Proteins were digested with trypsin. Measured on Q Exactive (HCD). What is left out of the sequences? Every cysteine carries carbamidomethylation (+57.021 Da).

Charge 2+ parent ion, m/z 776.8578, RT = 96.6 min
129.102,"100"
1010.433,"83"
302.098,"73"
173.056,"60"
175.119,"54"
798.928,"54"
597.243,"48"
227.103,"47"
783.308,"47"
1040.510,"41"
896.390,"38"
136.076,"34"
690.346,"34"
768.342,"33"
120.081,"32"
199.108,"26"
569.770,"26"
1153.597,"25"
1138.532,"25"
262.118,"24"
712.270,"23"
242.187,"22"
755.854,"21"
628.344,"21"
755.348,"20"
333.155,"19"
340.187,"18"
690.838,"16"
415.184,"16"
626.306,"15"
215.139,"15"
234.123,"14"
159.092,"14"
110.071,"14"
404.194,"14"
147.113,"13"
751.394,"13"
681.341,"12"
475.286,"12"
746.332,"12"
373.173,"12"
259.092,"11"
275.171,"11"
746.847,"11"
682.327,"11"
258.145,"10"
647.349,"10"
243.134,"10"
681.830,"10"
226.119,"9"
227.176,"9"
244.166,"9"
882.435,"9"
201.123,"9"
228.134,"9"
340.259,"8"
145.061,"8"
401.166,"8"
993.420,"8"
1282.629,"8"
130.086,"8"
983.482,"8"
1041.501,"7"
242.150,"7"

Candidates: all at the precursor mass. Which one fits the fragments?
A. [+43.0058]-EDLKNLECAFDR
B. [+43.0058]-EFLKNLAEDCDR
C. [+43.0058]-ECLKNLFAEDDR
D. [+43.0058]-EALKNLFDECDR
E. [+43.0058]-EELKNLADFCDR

Answer: E

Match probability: 0.90
Peaks accounted for:
ion	m/z
y1	175.12
y4	597.24
y5	712.27
y6	783.31
y7	896.39
y8	1010.43
y9	1138.53
y9^2	569.77
y10^2	626.31
y11^2	690.84
b1	173.06
b2	302.10
b3	415.18
y8-17	993.42
y11-18^2	681.83
y11-17^2	682.33
a1	145.06
precursor-17^2	768.34
EL-28 internal	215.14
NL internal	228.13
LK internal	242.19
EL internal	243.13
immonium F	120.08